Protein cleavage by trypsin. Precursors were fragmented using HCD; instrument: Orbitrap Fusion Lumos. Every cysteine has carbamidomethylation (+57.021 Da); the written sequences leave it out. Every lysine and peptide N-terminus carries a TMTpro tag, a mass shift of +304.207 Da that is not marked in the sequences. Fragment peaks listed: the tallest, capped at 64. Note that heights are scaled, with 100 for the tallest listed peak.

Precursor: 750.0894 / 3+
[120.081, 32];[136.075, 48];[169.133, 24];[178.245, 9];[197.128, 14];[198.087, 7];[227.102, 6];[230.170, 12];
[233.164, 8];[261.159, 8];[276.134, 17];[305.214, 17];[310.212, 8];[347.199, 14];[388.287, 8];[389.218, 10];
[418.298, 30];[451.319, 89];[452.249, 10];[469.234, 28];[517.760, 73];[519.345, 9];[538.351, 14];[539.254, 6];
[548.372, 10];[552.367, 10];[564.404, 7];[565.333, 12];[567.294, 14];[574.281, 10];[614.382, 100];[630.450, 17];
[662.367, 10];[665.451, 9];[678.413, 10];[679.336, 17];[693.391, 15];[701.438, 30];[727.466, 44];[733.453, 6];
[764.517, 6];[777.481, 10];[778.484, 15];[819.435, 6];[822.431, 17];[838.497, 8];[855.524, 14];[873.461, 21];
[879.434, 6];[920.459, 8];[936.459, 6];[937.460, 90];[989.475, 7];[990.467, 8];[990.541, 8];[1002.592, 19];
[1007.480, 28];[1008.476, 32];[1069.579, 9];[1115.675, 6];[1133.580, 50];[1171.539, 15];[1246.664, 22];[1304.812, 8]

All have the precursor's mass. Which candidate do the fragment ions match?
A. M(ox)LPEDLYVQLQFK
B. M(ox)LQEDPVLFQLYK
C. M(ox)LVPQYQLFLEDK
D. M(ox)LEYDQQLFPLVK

Answer: B
The number of matched b and y ions is 3 for A, 13 for B, 3 for C and 3 for D.

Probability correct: 99%
Ions assigned:
ion	m/z
immonium F	120.08
immonium Y	136.08
int PV-CO	169.13
int PV	197.13
int LF-CO	233.16
int LF	261.16
int FQ	276.13
tag ion	305.21
int PVL	310.21
int LFQ	389.22
y1	451.32
b1	452.25
b2	565.33
y2	614.38
b3	693.39
y3	727.47
b4	822.43
y4-NH3	838.50
y4	855.52
b5-CH4SO	873.46
b5	937.46
y5	1002.59
b7-CH4SO	1069.58
y6	1115.68
b7	1133.58
b8	1246.66